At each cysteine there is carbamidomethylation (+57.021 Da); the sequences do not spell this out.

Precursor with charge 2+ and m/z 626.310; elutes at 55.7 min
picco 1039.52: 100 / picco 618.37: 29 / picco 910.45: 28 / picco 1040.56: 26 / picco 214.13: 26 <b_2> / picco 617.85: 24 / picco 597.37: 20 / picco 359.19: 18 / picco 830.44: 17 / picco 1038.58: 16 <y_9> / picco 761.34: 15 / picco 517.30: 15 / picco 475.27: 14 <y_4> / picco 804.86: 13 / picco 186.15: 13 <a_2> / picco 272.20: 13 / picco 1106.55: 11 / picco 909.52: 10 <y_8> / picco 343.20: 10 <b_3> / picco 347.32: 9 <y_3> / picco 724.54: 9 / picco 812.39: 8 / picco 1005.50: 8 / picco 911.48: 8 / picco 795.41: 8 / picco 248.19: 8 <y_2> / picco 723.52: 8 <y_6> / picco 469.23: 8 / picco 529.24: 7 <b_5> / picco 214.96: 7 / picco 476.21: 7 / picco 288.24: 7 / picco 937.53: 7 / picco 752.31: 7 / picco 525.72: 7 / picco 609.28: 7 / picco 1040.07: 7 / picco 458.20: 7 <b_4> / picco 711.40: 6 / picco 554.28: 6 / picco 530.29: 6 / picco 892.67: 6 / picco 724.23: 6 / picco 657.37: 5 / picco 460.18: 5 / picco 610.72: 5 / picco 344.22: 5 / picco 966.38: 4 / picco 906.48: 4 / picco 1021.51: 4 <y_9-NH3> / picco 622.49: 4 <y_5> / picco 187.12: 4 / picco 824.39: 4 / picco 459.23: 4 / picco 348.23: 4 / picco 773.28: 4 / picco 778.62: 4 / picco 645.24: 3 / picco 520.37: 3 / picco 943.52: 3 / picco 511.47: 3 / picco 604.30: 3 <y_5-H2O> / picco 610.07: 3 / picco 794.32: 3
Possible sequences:
1) NVEDATFQVTK	confident
Elemental formula: C54H86N14O20
Monoisotopic mass: 1250.6143 Da
Matched intensity: 21%
Backbone bonds with an ion: 8 of 10
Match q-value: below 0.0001
Protein: PPM-type phosphatase domain-containing protein (AB1Y20_010410, A0AB34IS29)
Protein positions: 325-335
Stretches of unproven order: N1-V2, T10-K11

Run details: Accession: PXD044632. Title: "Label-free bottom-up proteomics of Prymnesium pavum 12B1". Species: Prymnesium parvum. The sample: strain: 12B1; material: lyophilized cell pellet; extract: tryptic peptides (urea/SDS lysate). The digestion used trypsin. MS2 spectra: CID, acquired on Orbitrap Fusion. Fragment tolerance: 0.5 m/z.